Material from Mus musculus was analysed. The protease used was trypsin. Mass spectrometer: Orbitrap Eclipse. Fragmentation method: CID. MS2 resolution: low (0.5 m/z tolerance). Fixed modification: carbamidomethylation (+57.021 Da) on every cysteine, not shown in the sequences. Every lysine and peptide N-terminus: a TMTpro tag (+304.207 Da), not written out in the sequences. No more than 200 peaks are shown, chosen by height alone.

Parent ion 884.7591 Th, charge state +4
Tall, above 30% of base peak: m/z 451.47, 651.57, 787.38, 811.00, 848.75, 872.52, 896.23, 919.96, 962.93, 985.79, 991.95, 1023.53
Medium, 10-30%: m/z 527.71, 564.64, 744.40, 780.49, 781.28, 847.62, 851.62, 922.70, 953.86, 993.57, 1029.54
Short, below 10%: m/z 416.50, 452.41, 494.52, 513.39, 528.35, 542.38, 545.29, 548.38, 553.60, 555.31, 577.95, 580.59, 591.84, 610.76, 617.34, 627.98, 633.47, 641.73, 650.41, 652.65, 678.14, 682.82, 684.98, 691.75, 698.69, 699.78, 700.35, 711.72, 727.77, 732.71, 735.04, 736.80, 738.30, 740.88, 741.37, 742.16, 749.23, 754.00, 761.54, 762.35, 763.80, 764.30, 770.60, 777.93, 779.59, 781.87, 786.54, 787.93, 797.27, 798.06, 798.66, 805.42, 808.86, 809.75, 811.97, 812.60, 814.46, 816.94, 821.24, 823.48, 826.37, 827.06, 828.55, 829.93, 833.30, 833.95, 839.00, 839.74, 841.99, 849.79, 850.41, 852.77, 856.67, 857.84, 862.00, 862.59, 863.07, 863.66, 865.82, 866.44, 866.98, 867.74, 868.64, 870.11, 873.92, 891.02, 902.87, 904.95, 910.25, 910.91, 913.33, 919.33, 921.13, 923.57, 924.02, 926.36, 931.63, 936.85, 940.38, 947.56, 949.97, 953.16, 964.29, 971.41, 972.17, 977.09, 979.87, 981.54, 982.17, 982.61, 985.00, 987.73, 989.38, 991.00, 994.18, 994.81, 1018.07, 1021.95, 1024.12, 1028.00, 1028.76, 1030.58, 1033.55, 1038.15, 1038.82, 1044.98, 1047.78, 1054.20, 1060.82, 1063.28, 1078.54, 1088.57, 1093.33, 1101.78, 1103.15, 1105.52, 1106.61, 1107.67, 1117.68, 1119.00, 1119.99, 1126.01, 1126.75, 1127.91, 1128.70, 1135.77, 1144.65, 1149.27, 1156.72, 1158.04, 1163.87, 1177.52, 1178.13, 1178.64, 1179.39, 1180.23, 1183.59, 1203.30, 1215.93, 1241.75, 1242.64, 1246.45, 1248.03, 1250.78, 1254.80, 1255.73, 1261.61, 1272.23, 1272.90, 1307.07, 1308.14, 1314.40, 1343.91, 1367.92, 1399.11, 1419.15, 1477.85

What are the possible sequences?
SKDDQVTVIGAGVTLHEALAAAESLK
Match probability: 0.99

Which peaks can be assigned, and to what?
- 451.47: y1
- 564.64: y2
- 651.57: y3
- 780.49: y4
- 851.62: y5
- 922.70: y6
- 993.57: y7
- 527.71: b4^2
- 940.38: b13^2
- 744.40: b16^3
- 787.38: b17^3
- 811.00: b18^3
- 848.75: b19^3
- 1308.14: b20^2
- 872.52: b20^3
- 896.23: b21^3
- 919.96: b22^3
- 991.95: b24^3
- 1029.54: b25^3
- 981.54: b14-18^2
- 1038.15: b15-18^2
- 962.93: b23^3 or y17-18^2
- 1106.61: y8 or b16-18^2
- 452.41: y1 isotope
- 652.65: y3 isotope
- 852.77: y5 isotope
- 923.57: y6 isotope

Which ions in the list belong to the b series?
b4, b13, b16, b17, b18, b19, b20, b21, b22, b24 and b25.

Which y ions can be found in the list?
y1, y2, y3, y4, y5, y6 and y7.

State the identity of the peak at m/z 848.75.
That peak, m/z 848.75, is b19^3: the first 19 residues (SKDDQVTVIGAGVTLHEAL), charge 3+.

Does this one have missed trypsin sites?
missed=1; after K2.